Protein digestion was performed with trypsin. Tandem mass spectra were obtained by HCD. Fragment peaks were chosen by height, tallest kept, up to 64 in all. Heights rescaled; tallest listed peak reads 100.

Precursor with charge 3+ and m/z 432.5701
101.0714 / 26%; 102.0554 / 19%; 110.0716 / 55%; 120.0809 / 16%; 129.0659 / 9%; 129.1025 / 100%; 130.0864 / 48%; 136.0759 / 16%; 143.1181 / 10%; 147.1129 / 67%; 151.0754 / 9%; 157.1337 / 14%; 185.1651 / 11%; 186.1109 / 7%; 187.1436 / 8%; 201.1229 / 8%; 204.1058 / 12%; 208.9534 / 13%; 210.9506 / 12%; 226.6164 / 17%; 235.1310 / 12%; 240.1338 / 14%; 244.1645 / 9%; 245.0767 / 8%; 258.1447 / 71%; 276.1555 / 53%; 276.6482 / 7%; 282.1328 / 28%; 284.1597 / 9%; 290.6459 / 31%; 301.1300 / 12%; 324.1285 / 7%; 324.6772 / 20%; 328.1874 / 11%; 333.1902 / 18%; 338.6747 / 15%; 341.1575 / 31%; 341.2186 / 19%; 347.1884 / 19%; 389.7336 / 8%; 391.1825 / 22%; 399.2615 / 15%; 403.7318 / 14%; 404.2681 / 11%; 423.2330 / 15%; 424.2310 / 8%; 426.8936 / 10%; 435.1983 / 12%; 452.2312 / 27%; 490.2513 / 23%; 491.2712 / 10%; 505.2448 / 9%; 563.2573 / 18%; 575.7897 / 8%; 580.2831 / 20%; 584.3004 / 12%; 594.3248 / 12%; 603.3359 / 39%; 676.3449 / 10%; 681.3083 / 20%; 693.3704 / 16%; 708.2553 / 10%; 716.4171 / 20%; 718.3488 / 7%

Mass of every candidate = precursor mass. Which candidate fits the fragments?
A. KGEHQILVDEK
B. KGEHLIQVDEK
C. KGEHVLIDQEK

Candidate A. The b and y ions that match come to 15 for A, 9 for B and 6 for C.

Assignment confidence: firm
Matched peaks: {"Imm-Q": 101.0714, "Imm-E": 102.0554, "Imm-H": 110.0716, "y1-H2O+": 129.1025, "y1-NH3+": 130.0864, "y1+": 147.1129, "b4++": 226.6164, "int. DE": 245.0767, "y2-H2O+": 258.1447, "y2+": 276.1555, "b5-NH3++": 282.1328, "b5++": 290.6459, "int. GEH": 324.1285, "int. LVD": 328.1874, "b6-NH3++": 338.6747, "b6++": 347.1884, "y3+": 391.1825, "b7++": 403.7318, "a4+": 424.2310, "precursor-NH3+++": 426.8936, "b4-NH3+": 435.1983, "b4+": 452.2312, "y4+": 490.2513, "y8++": 491.2712, "b5-NH3+": 563.2573, "y10-NH3++": 575.7897, "b5+": 580.2831, "y10++": 584.3004, "y5+": 603.3359, "b6-NH3+": 676.3449, "b6+": 693.3704, "y6+": 716.4171}